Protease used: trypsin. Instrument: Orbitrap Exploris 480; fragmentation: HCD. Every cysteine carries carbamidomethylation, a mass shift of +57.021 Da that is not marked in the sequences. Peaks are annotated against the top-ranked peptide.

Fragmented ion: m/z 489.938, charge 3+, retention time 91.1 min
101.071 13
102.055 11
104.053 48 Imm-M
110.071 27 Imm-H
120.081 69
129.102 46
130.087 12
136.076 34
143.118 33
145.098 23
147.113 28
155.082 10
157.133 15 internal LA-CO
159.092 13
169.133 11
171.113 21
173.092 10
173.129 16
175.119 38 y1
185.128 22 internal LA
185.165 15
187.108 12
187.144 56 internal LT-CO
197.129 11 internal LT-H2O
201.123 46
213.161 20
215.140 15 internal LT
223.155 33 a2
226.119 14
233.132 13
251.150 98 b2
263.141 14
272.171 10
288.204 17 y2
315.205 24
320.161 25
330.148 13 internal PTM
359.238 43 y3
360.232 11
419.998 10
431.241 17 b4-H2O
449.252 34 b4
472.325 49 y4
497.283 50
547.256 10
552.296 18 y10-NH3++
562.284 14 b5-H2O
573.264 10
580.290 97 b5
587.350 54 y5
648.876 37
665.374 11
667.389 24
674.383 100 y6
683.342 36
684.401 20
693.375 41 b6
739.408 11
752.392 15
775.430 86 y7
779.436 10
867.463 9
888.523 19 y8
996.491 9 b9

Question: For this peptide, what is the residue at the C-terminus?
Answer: Residue: arginine (R).

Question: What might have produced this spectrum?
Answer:
  HLPTMLTSDLALR: 0.99